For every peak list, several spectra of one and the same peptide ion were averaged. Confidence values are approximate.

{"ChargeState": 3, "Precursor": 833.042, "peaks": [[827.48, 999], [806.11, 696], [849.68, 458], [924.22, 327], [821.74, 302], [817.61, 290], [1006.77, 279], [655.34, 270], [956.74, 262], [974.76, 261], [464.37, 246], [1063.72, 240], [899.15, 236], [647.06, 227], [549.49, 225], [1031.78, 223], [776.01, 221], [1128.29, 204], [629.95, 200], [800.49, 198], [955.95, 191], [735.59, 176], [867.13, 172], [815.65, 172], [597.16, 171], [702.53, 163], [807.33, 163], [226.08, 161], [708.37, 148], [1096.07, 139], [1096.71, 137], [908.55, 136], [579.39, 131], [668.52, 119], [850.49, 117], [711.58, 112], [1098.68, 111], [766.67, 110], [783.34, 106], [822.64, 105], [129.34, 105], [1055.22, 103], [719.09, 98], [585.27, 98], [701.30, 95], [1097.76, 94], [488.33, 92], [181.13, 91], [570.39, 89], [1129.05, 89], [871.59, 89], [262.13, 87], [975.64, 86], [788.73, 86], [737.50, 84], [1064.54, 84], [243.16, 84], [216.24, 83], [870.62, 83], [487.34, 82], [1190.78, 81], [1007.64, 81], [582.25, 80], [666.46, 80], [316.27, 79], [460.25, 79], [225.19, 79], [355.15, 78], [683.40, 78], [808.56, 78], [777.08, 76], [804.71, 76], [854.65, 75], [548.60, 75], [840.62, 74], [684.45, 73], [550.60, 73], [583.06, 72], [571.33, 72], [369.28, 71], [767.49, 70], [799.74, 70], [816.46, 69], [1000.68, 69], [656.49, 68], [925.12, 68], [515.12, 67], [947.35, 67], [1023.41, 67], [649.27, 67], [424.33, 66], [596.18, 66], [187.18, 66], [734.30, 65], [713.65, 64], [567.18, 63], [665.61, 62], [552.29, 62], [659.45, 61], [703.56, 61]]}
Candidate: QNENTNVM(ox)EEERVTVEDTTSR (0.99)
Modifications: oxidation on M8
Chemical formula: C97H161N31O44S
Calculated monoisotopic mass: 2496.1034 Da
Explained peaks: 225.19 -> b2-H2O | 226.08 -> b2-NH3 | 243.16 -> b2 | 262.13 -> y2 | 464.37 -> y4 | 579.39 -> y5 | 582.25 -> y10(2+) | 647.06 -> y11(2+) | 683.40 -> b6-H2O | 701.30 -> b6 | 708.37 -> y6 | 711.58 -> y12(2+) | 776.01 -> y13(2+) | 783.34 -> b7-NH3 | 800.49 -> b7 | 827.48 -> prec-H2O(3+) | 849.68 -> y14(2+) | 899.15 -> y15(2+) | 908.55 -> y8 | 947.35 -> b8 | 955.95 -> y16(2+) | 1006.77 -> y17(2+) | 1063.72 -> y18(2+) | 1128.29 -> y19(2+)

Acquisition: Origin (species): Zea mays. The experiment used HCD for fragmentation. MS2 resolution: low (0.5 m/z tolerance).